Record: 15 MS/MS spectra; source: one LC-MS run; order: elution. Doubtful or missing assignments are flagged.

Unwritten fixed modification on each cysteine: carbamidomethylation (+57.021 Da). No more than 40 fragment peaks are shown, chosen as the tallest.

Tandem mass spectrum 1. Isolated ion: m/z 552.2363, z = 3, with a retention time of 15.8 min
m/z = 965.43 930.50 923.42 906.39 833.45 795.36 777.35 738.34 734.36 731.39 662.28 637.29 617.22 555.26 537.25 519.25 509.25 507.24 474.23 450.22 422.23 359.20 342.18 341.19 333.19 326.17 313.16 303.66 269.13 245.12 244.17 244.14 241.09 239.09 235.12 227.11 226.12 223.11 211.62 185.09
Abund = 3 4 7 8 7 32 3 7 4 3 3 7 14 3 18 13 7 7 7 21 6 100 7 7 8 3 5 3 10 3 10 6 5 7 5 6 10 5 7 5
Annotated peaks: none
Suggested sequence: not identified

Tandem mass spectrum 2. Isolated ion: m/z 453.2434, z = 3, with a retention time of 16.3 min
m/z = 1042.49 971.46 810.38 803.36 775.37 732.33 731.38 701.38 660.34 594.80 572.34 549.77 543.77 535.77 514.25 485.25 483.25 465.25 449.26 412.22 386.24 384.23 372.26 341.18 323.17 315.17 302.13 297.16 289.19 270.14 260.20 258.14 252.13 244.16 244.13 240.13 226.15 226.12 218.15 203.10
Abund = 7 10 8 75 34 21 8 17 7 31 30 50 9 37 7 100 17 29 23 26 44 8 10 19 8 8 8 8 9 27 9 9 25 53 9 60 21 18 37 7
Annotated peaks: y2 (260.20), b9²⁺ (485.25), b10²⁺ (549.77)
Suggested sequence: AAGLRDRNDEIK
Probability correct: 30%

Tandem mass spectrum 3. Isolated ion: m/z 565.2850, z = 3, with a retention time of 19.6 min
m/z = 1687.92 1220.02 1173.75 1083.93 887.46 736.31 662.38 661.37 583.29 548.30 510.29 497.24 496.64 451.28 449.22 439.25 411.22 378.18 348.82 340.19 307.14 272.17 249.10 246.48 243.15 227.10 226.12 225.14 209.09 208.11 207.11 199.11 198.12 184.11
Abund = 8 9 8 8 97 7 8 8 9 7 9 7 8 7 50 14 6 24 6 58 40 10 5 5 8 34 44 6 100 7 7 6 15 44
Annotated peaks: none
Suggested sequence: none found

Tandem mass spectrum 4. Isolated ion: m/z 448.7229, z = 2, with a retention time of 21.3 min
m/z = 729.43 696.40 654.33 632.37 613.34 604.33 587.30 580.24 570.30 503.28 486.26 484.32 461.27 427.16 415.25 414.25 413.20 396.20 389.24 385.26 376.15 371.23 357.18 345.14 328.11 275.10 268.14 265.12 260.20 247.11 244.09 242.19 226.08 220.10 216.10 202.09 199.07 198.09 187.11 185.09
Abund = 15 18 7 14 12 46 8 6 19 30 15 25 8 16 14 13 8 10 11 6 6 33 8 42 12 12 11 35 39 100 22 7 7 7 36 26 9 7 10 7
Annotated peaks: y2-H2O (242.19), y2 (260.20), a2 (265.12), b2-H2O (275.10), int TNE (345.14), int NEL (357.18), y3-H2O (371.23), b3-H2O (376.15), y3 (389.24), y4-NH3 (486.26), y4 (503.28), y5-NH3 (587.30), y5 (604.33)
Suggested sequence: EYTNELK
Probability correct: 95%
Monoisotopic mass: 895.4287 Da; Share of listed intensity explained: 40%; Protein: Kinesin (LMXM_34_2090, E9B687); Taxon: Leishmania mexicana

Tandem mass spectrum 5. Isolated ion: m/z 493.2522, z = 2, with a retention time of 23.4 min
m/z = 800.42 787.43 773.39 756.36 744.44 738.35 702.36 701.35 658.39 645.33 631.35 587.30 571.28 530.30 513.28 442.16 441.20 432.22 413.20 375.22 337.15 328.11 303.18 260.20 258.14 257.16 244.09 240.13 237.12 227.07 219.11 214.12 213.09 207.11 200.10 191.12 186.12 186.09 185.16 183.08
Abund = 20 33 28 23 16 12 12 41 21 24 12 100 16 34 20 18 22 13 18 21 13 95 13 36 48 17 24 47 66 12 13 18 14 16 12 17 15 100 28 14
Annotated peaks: b2 (186.09), a3 (257.16), y2 (260.20), int PDD (328.11), y3 (375.22), int PDDL (441.20), int NPDD (442.16), y5 (587.30), y6 (701.35), y7 (800.42)
Suggested sequence: ANVNPDDLK
Probability correct: 90%
Monoisotopic mass: 984.4876 Da; Share of listed intensity explained: 42%; Protein: Trypanin-like protein (LMXM_34_1810, E9B658); Taxon: Leishmania mexicana

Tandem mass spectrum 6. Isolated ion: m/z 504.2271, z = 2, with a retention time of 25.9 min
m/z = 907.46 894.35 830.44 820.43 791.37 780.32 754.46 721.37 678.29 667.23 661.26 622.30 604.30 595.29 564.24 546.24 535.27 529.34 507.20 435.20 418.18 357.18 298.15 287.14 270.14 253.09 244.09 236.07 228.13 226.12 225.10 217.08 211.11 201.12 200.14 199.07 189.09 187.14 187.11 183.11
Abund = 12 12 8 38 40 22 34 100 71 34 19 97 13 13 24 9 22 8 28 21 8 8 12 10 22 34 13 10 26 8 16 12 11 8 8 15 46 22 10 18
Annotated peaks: a2 (189.09), b2-H2O (199.07), b2 (217.08), y2-NH3 (287.14), int LNE (357.18), y3-NH3 (418.18), y3 (435.20), y4-H2O (546.24), y4 (564.24), y5-NH3 (661.26), y5 (678.29), y6 (791.37)
Suggested sequence: DTLNEMER
Probability correct: 90%
Monoisotopic mass: 1006.4390 Da; Share of listed intensity explained: 30%
Probable co-eluting peptide: TSVVSSCLR [z=2] - y5 (622.30), y6 (721.37), y7 (820.43), y8 (907.46)

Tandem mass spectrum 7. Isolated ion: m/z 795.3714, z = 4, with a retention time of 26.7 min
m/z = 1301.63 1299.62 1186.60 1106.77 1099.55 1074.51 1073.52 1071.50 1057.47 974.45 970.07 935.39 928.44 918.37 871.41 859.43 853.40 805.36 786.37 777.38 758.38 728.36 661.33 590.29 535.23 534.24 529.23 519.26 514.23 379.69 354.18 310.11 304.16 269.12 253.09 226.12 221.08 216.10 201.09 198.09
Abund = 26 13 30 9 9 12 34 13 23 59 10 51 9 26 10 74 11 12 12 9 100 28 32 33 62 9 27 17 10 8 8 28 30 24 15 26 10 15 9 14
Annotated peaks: none
Suggested sequence: no confident match

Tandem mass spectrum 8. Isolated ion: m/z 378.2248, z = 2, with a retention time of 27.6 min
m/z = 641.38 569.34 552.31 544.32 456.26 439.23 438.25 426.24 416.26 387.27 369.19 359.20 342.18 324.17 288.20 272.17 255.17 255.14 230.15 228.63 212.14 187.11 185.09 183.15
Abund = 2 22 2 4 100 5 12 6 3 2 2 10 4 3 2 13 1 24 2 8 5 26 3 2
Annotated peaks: none
Suggested sequence: none found

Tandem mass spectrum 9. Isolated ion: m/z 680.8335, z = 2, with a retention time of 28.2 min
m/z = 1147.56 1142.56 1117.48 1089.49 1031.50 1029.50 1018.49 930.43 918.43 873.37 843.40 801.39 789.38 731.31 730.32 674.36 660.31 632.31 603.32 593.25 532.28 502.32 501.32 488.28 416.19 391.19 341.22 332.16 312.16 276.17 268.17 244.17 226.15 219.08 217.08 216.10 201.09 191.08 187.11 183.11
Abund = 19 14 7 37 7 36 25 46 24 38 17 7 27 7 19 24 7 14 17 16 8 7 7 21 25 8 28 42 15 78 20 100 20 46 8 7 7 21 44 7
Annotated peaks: a2 (191.08), b2 (219.08), b3-CH4SO (268.17), y2 (276.17), b3 (332.16), y3 (391.19), y5 (593.25), y6 (730.32), y7 (843.40), y8 (930.43), y9 (1029.50)
Suggested sequence: M[Oxidation]ALVSLHSDDTR
Probability correct: 98%
Monoisotopic mass: 1359.6453 Da; Share of listed intensity explained: 38%; Protein: Paraflagellar rod protein (LMXM_07_0310, E9AL41); Taxon: Leishmania mexicana

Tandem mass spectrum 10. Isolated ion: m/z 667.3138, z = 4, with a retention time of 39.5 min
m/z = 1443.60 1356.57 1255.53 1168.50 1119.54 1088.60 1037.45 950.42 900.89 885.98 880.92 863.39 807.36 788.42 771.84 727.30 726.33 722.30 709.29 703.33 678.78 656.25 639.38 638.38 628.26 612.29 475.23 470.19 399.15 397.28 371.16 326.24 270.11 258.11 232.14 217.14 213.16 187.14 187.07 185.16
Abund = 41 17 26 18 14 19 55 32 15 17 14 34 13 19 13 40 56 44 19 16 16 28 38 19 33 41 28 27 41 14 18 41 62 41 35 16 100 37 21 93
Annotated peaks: none
Suggested sequence: no confident match

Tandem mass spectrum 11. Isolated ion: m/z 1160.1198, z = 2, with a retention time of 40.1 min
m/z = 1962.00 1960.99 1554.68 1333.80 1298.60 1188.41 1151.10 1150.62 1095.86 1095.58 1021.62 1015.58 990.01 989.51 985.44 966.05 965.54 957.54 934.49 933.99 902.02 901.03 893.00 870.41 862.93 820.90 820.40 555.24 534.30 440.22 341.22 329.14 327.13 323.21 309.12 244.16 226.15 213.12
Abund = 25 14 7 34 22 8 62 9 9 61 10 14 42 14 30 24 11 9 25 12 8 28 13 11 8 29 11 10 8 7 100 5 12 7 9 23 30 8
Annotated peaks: none
Suggested sequence: none found

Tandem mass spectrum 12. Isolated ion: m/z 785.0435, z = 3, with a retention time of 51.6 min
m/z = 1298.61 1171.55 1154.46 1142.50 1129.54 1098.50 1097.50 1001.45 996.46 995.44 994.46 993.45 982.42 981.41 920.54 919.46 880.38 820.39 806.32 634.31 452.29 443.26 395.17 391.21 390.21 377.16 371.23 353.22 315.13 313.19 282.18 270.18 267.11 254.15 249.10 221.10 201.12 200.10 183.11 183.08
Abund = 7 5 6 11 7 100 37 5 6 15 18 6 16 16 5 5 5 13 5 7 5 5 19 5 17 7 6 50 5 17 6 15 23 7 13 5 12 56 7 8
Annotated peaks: none
Suggested sequence: no peptide assigned

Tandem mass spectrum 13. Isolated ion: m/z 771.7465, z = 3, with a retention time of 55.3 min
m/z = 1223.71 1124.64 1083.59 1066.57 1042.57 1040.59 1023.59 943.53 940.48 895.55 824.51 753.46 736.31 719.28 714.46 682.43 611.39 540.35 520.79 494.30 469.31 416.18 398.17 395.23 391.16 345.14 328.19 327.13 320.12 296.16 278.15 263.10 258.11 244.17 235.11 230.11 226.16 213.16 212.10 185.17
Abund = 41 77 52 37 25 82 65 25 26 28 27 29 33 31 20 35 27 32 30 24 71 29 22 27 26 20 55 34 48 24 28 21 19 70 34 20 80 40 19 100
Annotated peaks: none
Suggested sequence: unassigned

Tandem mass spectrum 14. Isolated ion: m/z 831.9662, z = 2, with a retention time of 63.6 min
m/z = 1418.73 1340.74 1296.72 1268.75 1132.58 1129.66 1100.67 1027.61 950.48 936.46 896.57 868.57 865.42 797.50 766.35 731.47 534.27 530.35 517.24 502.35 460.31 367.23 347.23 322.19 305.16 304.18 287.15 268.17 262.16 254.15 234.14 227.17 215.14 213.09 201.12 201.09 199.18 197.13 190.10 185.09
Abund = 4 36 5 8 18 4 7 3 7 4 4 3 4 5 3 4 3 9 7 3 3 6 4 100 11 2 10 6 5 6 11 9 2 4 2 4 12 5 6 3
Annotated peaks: none
Suggested sequence: no confident match

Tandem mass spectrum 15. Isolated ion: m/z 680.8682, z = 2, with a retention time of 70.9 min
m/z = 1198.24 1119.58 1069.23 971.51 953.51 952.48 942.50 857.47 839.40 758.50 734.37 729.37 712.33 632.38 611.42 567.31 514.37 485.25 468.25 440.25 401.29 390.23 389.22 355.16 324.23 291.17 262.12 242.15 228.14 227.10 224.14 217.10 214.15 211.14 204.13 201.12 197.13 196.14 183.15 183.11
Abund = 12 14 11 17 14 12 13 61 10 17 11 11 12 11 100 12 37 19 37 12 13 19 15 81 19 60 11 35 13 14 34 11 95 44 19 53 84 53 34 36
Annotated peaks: none
Suggested sequence: no peptide assigned

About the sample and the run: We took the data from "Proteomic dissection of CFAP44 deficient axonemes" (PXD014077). Sampled organism(s): Leishmania mexicana MHOM/GT/2001/U1103. Promastigotes extracted with 1% octylglucoside, then 1M NaCl; flagellar skeletons purified by sucrose gradient centrifugation; FASP tryptic digestion; LC-MS/MS on Q Exactive; label-free quantitation (SINQ). Sample conditions: strain: MHOM/GT/2001/U1103 Cas9 T7; material: flagellar skeletons (axonemes) of promastigotes; genotype: parental (Cas9 T7); extract: detergent- and salt-insoluble flagellar skeleton fraction. Digestion enzyme: trypsin. Data were collected with HCD fragmentation on Q Exactive.